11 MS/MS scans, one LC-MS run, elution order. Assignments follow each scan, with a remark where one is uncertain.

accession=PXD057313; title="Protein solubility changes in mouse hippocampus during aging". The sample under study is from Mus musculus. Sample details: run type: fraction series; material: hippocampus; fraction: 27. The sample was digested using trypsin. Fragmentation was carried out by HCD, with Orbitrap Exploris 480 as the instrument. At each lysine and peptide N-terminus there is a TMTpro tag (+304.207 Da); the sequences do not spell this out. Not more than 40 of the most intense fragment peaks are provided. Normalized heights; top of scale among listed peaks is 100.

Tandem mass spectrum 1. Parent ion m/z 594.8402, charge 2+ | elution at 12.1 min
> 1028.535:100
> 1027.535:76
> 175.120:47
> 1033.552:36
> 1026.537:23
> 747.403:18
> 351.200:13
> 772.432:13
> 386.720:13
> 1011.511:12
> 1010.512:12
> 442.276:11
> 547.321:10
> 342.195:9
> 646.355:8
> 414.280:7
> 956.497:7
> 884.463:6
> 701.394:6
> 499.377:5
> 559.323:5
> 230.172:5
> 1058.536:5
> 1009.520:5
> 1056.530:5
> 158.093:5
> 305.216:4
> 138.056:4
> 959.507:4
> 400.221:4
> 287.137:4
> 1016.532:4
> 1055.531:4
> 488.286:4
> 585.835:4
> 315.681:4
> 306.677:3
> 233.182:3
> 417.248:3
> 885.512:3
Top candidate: HTSAALER
How sure: 99%
Residues the ladder does not order: none
Ions assigned: y1-NH3 at 158.09 | y1 at 175.12 | y2-NH3 at 287.14 | cleaved tag at 305.22 | b4-H2O++ at 342.20 | b4++ at 351.20 | b5++ at 386.72 | y3-NH3 at 400.22 | a1 at 414.28 | y3 at 417.25 | b1 at 442.28 | y4 at 488.29 | y5 at 559.32 | precursor-H2O++ at 585.84 | y6 at 646.36 | b4 at 701.39 | y7 at 747.40 | b5 at 772.43 | b6 at 885.51

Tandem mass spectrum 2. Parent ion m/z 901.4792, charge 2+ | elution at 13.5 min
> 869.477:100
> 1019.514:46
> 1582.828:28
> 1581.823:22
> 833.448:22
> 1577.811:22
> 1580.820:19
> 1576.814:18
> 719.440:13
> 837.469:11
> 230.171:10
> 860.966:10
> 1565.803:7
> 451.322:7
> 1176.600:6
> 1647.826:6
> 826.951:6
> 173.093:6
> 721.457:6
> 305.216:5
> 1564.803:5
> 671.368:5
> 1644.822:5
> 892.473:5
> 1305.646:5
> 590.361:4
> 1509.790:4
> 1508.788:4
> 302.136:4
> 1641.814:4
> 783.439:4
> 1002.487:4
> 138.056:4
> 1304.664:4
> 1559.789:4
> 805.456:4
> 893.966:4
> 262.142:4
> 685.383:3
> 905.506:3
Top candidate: ERQDADGQM(+15.99)K
How sure: 90%
Residues the ladder does not order: E1-R2, Q3-D4, A5-D6, G7-M9
Ions assigned: cleaved tag at 305.22 | y1 at 451.32 | b2 at 590.36 | y4-CH4SO at 719.44 | y4 at 783.44 | a4 at 805.46 | b4 at 833.45 | precursor-CH4SO++ at 869.48 | precursor-H2O++ at 892.47 | y6-CH4SO at 905.51 | b6-NH3 at 1002.49 | b6 at 1019.51

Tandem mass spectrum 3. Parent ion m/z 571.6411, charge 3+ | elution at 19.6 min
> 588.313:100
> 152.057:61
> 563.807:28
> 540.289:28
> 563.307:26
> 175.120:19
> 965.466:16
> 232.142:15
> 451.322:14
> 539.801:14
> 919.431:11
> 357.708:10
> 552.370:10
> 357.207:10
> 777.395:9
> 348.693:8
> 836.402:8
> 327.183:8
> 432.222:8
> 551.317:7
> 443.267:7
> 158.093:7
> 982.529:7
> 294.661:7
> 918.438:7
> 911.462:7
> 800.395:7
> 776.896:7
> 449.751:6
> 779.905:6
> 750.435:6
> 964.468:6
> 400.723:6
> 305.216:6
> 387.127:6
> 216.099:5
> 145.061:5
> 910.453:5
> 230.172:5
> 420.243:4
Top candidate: RHDSLPDPGTASR
How sure: 90%
Residues the ladder does not order: R1-D3, P6-D7, P8-S12
Ions assigned: y1-NH3 at 158.09 | y1 at 175.12 | y6++ at 294.66 | cleaved tag at 305.22 | b3-NH3++ at 348.69 | b3++ at 357.21 | b4++ at 400.72 | b7++ at 563.31 | b7++ iso1 at 563.81 | y6 at 588.31 | y8 at 800.40

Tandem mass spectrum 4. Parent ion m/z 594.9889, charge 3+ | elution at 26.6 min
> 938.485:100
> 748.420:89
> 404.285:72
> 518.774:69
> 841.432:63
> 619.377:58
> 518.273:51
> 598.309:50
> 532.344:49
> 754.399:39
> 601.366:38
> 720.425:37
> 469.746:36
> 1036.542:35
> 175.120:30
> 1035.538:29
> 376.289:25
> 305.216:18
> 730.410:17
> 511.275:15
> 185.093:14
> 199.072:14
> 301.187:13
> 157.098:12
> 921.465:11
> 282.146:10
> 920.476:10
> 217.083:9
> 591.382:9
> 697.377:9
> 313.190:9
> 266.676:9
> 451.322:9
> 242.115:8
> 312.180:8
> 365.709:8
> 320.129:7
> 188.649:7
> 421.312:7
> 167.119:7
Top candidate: VQSEPPSGVSAQHR
How sure: 99%
Residues the ladder does not order: A11-Q12
Ions assigned: internal GV at 157.10 | y1 at 175.12 | internal PS at 185.09 | internal SE-H2O at 199.07 | internal SE at 217.08 | internal PSG at 242.12 | internal PPS at 282.15 | cleaved tag at 305.22 | y2 at 312.18 | a1 at 376.29 | b1 at 404.29 | y9++ at 469.75 | y4 at 511.28 | y10++ at 518.27 | b2 at 532.34 | a3 at 591.38 | y5 at 598.31 | b3-H2O at 601.37 | b3 at 619.38 | y6 at 697.38 | a4 at 720.43 | b4-H2O at 730.41 | b4 at 748.42 | y7 at 754.40 | y8 at 841.43 | y9-H2O at 920.48 | y9-NH3 at 921.47 | y9 at 938.49 | y10 at 1035.54 | y10 iso1 at 1036.54

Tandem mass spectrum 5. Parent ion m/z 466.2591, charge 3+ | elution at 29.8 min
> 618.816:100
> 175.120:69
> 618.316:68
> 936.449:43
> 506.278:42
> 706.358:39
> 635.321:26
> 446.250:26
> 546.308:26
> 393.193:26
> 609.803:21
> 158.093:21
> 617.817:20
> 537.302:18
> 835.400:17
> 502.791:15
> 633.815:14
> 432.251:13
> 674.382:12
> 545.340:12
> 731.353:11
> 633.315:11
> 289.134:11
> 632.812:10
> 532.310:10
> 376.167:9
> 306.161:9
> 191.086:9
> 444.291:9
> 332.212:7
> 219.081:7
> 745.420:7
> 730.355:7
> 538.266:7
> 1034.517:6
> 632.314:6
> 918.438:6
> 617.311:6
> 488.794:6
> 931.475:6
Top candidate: RTEAELSMR
How sure: 99%
Residues the ladder does not order: none
Ions assigned: y1-NH3 at 158.09 | y1 at 175.12 | internal SM-CO at 191.09 | internal SM at 219.08 | y2-NH3 at 289.13 | y2 at 306.16 | y3-NH3 at 376.17 | y3 at 393.19 | b5++ at 446.25 | b6++ at 502.79 | y4 at 506.28 | b7-H2O++ at 537.30 | b2-NH3 at 545.34 | b7++ at 546.31 | y5-H2O at 617.31 | y5 at 635.32 | b3-NH3 at 674.38 | y6 at 706.36 | b4-NH3 at 745.42 | y7 at 835.40 | y8-H2O at 918.44 | y8 at 936.45

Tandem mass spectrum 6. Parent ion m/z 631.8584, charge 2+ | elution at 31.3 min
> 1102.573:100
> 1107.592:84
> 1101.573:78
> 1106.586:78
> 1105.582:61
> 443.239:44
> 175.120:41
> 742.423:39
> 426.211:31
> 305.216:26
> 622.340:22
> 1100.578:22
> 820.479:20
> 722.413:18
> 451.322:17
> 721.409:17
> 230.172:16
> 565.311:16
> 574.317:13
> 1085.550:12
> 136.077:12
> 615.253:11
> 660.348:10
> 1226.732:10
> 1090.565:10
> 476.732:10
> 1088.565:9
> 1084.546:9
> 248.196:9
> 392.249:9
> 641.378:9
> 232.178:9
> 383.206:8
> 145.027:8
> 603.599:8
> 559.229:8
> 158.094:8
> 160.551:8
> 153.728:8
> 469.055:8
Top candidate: SETVVPGNR
How sure: 99%
Residues the ladder does not order: P6-N8
Ions assigned: y1-NH3 at 158.09 | y1 at 175.12 | cleaved tag at 305.22 | b1 at 392.25 | y4-NH3 at 426.21 | y4 at 443.24 | b3 at 622.34 | y6 at 641.38 | b4 at 721.41 | y7 at 742.42 | b5 at 820.48

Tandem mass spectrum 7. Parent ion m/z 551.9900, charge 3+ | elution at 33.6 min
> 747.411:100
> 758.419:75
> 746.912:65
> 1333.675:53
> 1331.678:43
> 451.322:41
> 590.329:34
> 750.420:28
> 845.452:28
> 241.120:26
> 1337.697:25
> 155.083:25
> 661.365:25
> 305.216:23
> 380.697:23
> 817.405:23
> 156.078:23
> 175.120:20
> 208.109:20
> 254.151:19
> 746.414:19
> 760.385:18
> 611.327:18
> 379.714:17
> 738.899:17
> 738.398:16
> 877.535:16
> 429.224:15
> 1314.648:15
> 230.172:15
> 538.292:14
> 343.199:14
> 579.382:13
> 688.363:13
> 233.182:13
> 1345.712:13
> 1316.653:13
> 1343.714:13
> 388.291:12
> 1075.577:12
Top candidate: DREELQQK
How sure: 45%
Alternative assignments: anything else - 55%
Ions assigned: cleaved tag at 305.22 | y1 at 451.32 | b6++ at 538.29 | y2 at 579.38 | b3-NH3 at 688.36 | b4-NH3 at 817.41 | b6 at 1075.58

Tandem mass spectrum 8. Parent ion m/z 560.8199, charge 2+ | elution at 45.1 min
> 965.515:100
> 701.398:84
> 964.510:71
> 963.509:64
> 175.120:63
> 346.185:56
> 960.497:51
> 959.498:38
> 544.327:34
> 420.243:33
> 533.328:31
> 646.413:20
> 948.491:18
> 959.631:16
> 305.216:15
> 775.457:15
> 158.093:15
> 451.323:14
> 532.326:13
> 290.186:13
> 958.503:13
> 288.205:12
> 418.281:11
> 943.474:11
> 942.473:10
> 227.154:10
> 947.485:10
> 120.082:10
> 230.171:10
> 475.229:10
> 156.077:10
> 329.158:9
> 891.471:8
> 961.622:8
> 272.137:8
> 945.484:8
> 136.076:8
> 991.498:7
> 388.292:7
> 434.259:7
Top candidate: DLIEGNR
How sure: 99%
Residues the ladder does not order: G5-N6
Ions assigned: y1-NH3 at 158.09 | y1 at 175.12 | y2-NH3 at 272.14 | cleaved tag at 305.22 | y3-NH3 at 329.16 | y3 at 346.19 | b1 at 420.24 | y4 at 475.23 | b2 at 533.33 | b3 at 646.41 | y6 at 701.40 | b4 at 775.46

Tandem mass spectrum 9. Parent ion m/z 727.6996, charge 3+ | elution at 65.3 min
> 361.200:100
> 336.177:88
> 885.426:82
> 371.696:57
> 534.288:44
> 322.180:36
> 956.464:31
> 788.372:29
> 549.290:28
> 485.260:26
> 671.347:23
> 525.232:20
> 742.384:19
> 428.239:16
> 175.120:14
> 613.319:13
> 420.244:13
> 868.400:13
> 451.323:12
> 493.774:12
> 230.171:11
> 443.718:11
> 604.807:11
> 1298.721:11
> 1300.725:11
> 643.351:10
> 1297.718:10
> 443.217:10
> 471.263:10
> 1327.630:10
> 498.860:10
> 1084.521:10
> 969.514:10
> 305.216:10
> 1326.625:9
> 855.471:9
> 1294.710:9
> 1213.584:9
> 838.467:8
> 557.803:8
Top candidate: DNHALNQQAPPNTDWR
How sure: 99%
Residues the ladder does not order: P11-D14
Ions assigned: y1 at 175.12 | cleaved tag at 305.22 | b3++ at 336.18 | y2 at 361.20 | b4++ at 371.70 | b1 at 420.24 | b5++ at 428.24 | y7++ at 443.22 | y7++ iso1 at 443.72 | b6++ at 485.26 | internal PPNTD at 525.23 | b2 at 534.29 | b7++ at 549.29 | b8-NH3++ at 604.81 | b8++ at 613.32 | a3 at 643.35 | b3 at 671.35 | b4 at 742.38 | y6 at 788.37 | b5 at 855.47 | y7-NH3 at 868.40 | y7 at 885.43 | y8 at 956.46 | b6 at 969.51 | y9 at 1084.52 | y11 at 1326.63 | y11 iso1 at 1327.63

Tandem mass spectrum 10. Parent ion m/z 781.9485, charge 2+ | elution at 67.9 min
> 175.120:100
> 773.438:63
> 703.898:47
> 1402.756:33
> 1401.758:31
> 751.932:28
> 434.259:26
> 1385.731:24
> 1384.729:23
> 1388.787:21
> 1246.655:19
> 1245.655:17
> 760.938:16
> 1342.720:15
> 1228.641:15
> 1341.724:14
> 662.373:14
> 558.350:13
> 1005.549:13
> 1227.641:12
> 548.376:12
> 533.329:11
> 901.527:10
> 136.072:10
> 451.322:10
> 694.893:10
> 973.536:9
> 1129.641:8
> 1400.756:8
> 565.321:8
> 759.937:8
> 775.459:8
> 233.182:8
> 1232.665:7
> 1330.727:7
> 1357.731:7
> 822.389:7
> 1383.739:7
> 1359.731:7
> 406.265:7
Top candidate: EVELTEINRR
How sure: 99%
Residues the ladder does not order: T5-E6, I7-R9
Ions assigned: y1 at 175.12 | a1 at 406.27 | b1 at 434.26 | b2 at 533.33 | y4 at 558.35 | y9++ at 565.32 | b3 at 662.37 | b9++ at 694.89 | precursor-NH3++ at 773.44 | b4 at 775.46 | y7 at 901.53 | b6 at 1005.55 | y9 at 1129.64 | b9 at 1388.79

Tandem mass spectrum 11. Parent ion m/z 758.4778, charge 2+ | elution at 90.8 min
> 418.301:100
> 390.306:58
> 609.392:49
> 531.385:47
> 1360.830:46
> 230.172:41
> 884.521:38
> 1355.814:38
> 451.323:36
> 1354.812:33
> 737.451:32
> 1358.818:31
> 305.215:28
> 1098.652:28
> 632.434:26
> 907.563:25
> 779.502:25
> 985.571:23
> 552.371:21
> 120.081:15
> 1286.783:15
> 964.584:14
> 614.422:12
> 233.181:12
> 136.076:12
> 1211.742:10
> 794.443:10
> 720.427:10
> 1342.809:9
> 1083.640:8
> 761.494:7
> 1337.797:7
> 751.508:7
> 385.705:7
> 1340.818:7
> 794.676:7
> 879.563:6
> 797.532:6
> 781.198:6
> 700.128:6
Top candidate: ILTFQGTK
How sure: 99%
Residues the ladder does not order: none
Ions assigned: imm(F) at 120.08 | cleaved tag at 305.22 | a1 at 390.31 | b1 at 418.30 | y1 at 451.32 | b2 at 531.39 | y2 at 552.37 | y3 at 609.39 | b3-H2O at 614.42 | b3 at 632.43 | y4-NH3 at 720.43 | y4 at 737.45 | a4 at 751.51 | b4-H2O at 761.49 | b4 at 779.50 | a5 at 879.56 | y5 at 884.52 | b5 at 907.56 | b6 at 964.58 | y6 at 985.57 | y7 at 1098.65